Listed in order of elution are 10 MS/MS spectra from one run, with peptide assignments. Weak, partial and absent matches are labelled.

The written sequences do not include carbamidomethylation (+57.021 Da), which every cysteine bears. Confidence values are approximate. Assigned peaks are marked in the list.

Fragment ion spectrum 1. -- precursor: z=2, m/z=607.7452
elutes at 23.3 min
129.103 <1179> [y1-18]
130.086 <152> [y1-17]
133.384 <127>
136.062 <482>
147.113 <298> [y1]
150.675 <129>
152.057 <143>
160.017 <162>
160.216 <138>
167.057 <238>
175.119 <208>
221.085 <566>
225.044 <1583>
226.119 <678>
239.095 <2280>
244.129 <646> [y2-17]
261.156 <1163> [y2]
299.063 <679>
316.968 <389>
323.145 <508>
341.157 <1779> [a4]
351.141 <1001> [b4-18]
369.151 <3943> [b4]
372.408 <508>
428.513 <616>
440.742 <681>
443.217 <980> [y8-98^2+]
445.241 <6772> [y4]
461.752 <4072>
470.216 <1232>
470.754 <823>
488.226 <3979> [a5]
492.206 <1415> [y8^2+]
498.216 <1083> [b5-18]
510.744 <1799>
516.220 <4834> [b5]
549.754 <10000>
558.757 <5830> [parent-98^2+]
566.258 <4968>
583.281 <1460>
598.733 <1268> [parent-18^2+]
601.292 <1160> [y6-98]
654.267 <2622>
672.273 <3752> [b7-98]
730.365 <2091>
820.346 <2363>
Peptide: SGSHFSS(+79.97)PSNK [0.75]; or SGSHFS(+79.97)SPSNK [0.25]
Too few site-determining ions to place the modification firmly.

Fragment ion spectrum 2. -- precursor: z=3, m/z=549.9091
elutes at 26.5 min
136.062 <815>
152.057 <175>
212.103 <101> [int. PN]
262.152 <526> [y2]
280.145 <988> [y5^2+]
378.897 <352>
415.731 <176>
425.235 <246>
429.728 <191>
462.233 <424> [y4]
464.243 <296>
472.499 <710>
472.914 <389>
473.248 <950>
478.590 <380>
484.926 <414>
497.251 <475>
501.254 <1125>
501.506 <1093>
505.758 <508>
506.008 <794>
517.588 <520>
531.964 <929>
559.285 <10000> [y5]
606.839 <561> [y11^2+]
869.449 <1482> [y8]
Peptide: S(+79.97)TS(+79.97)KSKPNVPAESR [0.45]; or S(+79.97)T(+79.97)SKSKPNVPAESR [0.20]; or ST(+79.97)S(+79.97)KSKPNVPAESR [0.15]; or S(+79.97)TSKS(+79.97)KPNVPAESR [0.05]
Too few site-determining ions to place the modification firmly.

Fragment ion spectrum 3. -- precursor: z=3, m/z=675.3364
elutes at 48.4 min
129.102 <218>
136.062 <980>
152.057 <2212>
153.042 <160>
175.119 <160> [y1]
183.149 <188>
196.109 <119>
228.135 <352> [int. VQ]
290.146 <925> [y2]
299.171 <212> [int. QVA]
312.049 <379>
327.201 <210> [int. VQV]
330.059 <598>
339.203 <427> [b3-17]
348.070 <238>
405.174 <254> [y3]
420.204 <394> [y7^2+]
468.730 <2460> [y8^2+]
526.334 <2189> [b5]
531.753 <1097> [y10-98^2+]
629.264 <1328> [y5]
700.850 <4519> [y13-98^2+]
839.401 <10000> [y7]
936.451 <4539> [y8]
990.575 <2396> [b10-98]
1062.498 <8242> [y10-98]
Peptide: KVQVAPLQGS(+79.97)PPLSHDDR [0.90]

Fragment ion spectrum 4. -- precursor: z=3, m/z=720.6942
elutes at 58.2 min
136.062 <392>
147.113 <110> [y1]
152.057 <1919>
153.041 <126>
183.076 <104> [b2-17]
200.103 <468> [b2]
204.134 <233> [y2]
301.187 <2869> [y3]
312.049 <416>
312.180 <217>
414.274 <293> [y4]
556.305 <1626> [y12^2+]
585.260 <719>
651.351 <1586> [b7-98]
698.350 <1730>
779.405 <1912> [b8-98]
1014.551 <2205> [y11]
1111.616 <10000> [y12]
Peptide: AQSVS(+79.97)PVQATPSGGSAQLLPGK [0.70]; or AQS(+79.97)VSPVQATPSGGSAQLLPGK [0.20]
Too few site-determining ions to place the modification firmly.

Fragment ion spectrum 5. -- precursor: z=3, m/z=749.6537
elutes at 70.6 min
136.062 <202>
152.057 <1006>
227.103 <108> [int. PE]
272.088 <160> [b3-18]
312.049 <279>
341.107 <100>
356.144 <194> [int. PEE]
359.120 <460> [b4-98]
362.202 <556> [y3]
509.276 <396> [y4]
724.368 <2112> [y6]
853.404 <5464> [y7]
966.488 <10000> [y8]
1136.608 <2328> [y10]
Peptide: SDSS(+79.97)PEENGQAVLENTFSQK [0.50]; or S(+79.97)DSSPEENGQAVLENTFSQK [0.20]; or SDS(+79.97)SPEENGQAVLENTFSQK [0.20]
Too few site-determining ions to place the modification firmly.

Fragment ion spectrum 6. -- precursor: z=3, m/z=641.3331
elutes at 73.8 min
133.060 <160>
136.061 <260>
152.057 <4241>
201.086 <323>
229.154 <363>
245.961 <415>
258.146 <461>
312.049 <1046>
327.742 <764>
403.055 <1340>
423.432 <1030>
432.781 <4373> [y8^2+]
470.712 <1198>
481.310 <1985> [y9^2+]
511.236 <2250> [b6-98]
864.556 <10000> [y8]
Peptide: MAS(+79.97)PAAPSPAPPPISPIIK [0.45]; or MASPAAPS(+79.97)PAPPPISPIIK [0.10]
Too few site-determining ions to place the modification firmly.

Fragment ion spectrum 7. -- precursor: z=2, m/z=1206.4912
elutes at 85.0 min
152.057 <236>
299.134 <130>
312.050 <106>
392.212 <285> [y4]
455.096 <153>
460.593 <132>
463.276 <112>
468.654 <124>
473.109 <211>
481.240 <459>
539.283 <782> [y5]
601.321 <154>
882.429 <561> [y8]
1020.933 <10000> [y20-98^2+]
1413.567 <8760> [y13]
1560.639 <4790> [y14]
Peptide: SSVPS(+79.97)GGSLFGDDEDDDLFSSAK [0.60]; or SSVPSGGS(+79.97)LFGDDEDDDLFSSAK [0.15]; or SS(+79.97)VPSGGSLFGDDEDDDLFSSAK [0.10]
Too few site-determining ions to place the modification firmly.

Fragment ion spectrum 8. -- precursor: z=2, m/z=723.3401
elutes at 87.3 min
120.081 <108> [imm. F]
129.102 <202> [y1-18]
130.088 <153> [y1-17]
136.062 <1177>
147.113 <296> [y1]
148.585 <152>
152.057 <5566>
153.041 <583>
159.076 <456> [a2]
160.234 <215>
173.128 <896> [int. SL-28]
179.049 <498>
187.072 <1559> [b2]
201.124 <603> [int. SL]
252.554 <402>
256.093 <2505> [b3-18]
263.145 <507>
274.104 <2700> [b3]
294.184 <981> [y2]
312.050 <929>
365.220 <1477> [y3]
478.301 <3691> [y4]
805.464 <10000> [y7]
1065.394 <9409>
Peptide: DASLS(+79.97)SPVMLAFK [0.55]; or DASLSS(+79.97)PVMLAFK [0.45]
Too few site-determining ions to place the modification firmly.

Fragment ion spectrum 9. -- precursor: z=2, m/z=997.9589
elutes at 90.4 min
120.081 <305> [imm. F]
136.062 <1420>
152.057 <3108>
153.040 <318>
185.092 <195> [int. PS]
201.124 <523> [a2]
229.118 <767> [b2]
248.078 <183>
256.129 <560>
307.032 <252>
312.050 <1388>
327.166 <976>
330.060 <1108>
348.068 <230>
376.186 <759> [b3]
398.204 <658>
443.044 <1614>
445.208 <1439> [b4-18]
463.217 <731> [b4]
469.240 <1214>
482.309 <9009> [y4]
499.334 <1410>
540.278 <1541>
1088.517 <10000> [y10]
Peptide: DLFSLDSEGPSPTS(+79.97)PPLR [0.55]; or DLFSLDSEGPS(+79.97)PTSPPLR [0.30]
Too few site-determining ions to place the modification firmly.

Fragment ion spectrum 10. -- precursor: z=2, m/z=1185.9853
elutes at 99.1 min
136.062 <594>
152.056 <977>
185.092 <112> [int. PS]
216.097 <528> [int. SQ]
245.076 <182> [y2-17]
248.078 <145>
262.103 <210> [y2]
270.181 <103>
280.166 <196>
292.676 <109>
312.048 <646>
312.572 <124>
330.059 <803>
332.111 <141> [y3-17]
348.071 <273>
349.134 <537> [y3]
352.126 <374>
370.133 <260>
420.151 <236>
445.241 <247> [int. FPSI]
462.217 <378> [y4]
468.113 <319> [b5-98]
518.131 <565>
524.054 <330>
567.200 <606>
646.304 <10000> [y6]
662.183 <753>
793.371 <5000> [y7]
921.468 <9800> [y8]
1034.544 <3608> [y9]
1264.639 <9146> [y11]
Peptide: SGSS(+79.97)S(+79.97)PDSEITELKFPSISQD [0.30]; or SGS(+79.97)SS(+79.97)PDSEITELKFPSISQD [0.25]; or SGSSS(+79.97)PDS(+79.97)EITELKFPSISQD [0.10]; or S(+79.97)GSSS(+79.97)PDSEITELKFPSISQD [0.05]
Too few site-determining ions to place the modification firmly.

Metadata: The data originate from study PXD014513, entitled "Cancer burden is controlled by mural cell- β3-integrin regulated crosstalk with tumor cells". Origin (species): Mus musculus. Conditions of this sample: extract: TiO2 phosphopeptide enrichment. The protease here was trypsin. The data come from Q Exactive Plus.